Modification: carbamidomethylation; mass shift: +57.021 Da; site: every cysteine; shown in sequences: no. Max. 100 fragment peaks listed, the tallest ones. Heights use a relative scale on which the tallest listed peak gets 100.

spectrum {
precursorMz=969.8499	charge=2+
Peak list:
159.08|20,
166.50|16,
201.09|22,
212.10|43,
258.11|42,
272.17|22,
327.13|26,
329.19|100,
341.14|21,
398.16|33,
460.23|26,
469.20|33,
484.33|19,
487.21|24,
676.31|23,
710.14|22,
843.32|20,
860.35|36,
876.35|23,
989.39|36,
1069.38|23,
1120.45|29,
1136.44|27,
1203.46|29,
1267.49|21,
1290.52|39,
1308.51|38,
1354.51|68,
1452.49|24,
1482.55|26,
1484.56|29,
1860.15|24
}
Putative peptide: ASAEGASMM[+15.9949]EDS[+79.9663]SEMGPR - moderate; alternatively ASAEGASM[+15.9949]MEDS[+79.9663]SEMGPR - very weak
Matched peaks for the first candidate:
* 159.08 = b2
* 201.09 = int. AE
* 212.10 = b3-H2O
* 258.11 = int. AEG
* 272.17 = y2
* 329.19 = y3
* 341.14 = b4-H2O
* 398.16 = b5-H2O
* 460.23 = y4
* 469.20 = b6-H2O
* 487.21 = b6
* 676.31 = y6
* 860.35 = y8-H3PO4
* 1069.38 = y9-H2O
* 1136.44 = y10-H3PO4
* 1267.49 = y11-H3PO4
* 1354.51 = y12-H3PO4
* 1452.49 = y12

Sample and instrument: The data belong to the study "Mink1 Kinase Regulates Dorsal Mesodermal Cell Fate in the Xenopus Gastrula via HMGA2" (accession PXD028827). The origin of the sample is Xenopus tropicalis. Sample details: material: whole embryo lysate, soluble fraction; genotype: wild type; treatment: uninjected control; time: stage 12. Source instrument: LTQ Orbitrap Elite.